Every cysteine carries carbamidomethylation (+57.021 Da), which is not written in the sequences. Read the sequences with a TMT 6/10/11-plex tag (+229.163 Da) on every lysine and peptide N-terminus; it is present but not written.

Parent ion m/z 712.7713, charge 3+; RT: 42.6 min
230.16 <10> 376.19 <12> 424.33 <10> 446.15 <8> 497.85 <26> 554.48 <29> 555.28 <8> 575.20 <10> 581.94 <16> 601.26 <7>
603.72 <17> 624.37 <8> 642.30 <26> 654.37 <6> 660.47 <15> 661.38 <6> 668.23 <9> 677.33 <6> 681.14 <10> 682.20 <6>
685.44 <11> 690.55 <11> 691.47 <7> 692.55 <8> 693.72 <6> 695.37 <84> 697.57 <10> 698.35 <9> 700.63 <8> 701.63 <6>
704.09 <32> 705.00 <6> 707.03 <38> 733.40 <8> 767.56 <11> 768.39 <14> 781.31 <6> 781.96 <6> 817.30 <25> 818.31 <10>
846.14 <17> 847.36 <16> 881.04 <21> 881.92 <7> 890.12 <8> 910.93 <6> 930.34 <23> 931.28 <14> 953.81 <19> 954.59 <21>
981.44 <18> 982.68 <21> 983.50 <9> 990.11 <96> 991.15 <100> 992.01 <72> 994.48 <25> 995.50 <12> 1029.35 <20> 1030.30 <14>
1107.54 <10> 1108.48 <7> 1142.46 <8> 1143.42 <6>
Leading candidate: SEEELLVIFNKK 0.99
PTMs: only the fixed ones | Elemental formula: C90[13C]12H169N18[15N]3O27 | Calculated mass: 2135.2810 Da | Share of listed intensity explained: 38% | Bonds covered: 11 of 11 | From protein: Cell growth-regulating nucleolar protein (LYAR, Q9NX58) | Residues: 350-361 | Order taken from the database: none
Ion assignments:
376.19: y1
733.40: y2
424.33: y3++
994.48: y4
497.85: y4++
1107.54: y5
554.48: y5++
603.72: y6++
660.47: y7++
781.31: y9++
846.14: y10++
910.93: y11++
446.15: b2
575.20: b3
704.09: b4
817.30: b5
930.34: b6
1029.35: b7
1142.46: b8
881.04: b11++
707.03: p-H2O+++
705.00: b4 M+1
818.31: b5 M+1
931.28: b6 M+1
995.50: y4 M+1
1030.30: b7 M+1
1108.48: y5 M+1
1143.42: b8 M+1

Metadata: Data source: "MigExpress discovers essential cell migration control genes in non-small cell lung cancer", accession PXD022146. In terms of species, the sample is from Homo sapiens. Proteomes of 54 non-small cell lung cancer cell lines, classed by measured migration speed, were profiled to find genes whose expression differs between fast- and slow-migrating cells. Cell lines were multiplexed with TMT10plex together with a pooled reference, and each plex was fractionated before LC-MS. Conditions of this sample: material: cultured cells (cell lysate); medium: RPMI with 10% FBS. Proteins were subjected to digestion with trypsin. Setup: Orbitrap Fusion Lumos, CID. Fragment m/z values are accurate only to about 0.5.